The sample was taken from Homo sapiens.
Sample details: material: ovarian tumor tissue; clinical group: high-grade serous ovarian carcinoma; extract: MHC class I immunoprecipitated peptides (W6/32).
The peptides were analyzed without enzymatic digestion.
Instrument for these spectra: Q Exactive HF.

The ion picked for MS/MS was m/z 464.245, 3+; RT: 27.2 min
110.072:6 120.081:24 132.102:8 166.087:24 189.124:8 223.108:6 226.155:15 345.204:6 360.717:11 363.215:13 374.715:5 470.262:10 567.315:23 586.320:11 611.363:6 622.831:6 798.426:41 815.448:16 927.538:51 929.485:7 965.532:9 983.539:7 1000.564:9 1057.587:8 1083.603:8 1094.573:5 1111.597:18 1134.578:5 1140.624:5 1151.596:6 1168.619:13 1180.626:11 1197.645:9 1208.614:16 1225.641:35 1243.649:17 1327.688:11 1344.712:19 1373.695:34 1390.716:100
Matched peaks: 166.09 y1 +F, 223.11 y2 +G, 798.43 b6, 983.54 b8 +KG, 1111.60 b9 +Q, 1168.62 b10 +G, 1225.64 b11 +G, 965.53 b8-H2O, 1094.57 b9-NH3, 1151.60 b10-NH3, 1208.61 b11-NH3, 1083.60 a9, 1140.62 a10, 1197.65 a11, 1390.72 precursor, 120.08 imm F
Match: RQRELDKGQGGF
Confidence: probable
Mods: none; Elemental formula: C58H95N21O19; Calculated mass: 1389.7113 Da; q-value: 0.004; From protein: Nucleolar protein 6 (NOL6, Q9H6R4); Position in protein: 336-347; Precursor neutral mass: 1389.713 Da; Order not shown by the fragments: R1-D6, K7-G8